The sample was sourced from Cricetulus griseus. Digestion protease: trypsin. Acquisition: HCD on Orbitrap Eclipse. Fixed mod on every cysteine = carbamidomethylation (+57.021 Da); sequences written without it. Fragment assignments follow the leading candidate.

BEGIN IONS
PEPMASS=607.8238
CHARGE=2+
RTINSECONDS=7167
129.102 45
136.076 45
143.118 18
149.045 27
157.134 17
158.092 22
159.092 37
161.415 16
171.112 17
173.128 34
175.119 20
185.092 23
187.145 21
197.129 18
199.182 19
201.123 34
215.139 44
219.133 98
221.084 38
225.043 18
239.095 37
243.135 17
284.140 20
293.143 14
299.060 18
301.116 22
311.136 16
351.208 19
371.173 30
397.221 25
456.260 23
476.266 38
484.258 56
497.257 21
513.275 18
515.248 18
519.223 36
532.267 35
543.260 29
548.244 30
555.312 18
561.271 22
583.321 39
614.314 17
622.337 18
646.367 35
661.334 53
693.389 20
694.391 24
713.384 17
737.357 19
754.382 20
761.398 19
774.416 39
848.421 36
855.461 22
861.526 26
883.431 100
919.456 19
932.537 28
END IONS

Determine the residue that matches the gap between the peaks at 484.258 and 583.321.
The gap equals 99.063 and corresponds to valine (V), which has a residue mass of 99.068.

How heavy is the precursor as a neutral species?
Result 1213.633 Da; calc: (m/z − 1.00728) × 2.

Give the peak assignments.
  219.13 y2
  185.09 b2
  371.17 b3
  484.26 b4
  583.32 b5
  754.38 b7
  883.43 b8
  201.12 y2-18
  614.31 y6-18
  713.38 y7-18
  622.34 b6-18
  737.36 b7-17
  456.26 a4
  301.12 GNE internal
  397.22 PWL internal
  159.09 imm. W

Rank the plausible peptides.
{"SPWLVGNELTV": "99%"}